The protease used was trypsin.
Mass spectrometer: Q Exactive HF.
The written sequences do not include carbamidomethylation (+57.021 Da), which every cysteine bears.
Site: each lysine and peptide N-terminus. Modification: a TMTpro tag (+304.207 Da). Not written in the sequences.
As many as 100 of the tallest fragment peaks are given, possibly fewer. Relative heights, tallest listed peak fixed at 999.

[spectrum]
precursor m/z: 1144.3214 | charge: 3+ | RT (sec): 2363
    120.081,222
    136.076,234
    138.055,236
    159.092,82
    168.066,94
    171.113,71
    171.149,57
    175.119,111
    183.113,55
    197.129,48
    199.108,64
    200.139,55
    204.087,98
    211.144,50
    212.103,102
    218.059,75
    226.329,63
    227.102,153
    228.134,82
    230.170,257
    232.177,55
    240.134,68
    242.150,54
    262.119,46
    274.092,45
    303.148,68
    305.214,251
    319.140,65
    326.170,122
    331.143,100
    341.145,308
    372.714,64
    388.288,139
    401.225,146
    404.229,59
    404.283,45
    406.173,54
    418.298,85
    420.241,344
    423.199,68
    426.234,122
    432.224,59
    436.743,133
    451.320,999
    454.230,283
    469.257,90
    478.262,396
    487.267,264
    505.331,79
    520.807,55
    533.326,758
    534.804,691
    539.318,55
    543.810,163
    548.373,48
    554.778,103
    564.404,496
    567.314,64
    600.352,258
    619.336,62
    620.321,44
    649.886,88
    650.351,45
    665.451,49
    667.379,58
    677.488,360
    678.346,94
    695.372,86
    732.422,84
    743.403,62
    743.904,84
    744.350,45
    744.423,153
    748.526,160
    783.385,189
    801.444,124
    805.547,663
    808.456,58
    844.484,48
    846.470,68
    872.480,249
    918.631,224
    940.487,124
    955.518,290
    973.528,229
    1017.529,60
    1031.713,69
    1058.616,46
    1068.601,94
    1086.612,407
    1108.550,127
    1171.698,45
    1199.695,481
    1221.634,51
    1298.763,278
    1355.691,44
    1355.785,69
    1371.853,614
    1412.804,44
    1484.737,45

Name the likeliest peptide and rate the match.
* DIPNGATLLVGGFGLCGIPENLIGALLK, probability 99%

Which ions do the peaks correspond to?
y1+ at 451.320 | y2+ at 564.404 | y3+ at 677.488 | y4+ at 748.526 | y5+ at 805.547 | y6+ at 918.631 | y7+ at 1031.713 | y10+ at 1371.853 | b1+ at 420.241 | b2+ at 533.326 | b4+ at 744.423 | b5+ at 801.444 | b6+ at 872.480 | b7+ at 973.528 | b8+ at 1086.612 | b9+ at 1199.695 | b10+ at 1298.763 | b11+ at 1355.785 | b12+ at 1412.804 | b7-H2O+ at 955.518 | b8-H2O+ at 1068.601 | a2+ at 505.331 | a6+ at 844.484 | a8+ at 1058.616 | a9+ at 1171.698 | int(GL) at 171.113 | int(PE-CO) at 199.108 | int(NL-CO) at 200.139 | int(IP) at 211.144 | int(PN) at 212.103 | int(CG) at 218.059 | int(PE) at 227.102 | int(NL) at 228.134 | int(IGA) at 242.150 | int(GGF) at 262.119 | int(GGFG) at 319.140 | int(GLC) at 331.143 | int(PEN) at 341.145 | int(IPEN) at 454.230 | int(PENLI) at 567.314 | imm F at 120.081 | intact tag at 305.214
Further peaks fit a co-eluting peptide: NEAINGNLQNILSFLESNTLPFSFSSLR, charge 3, m/z 1143.94; its peaks: y1+ at 175.119 | b3+ at 619.336 | b4+ at 732.422 | b5+ at 846.470 | y8+ at 940.487 | b7+ at 1017.529 | y12+ at 1355.691 | y13+ at 1484.737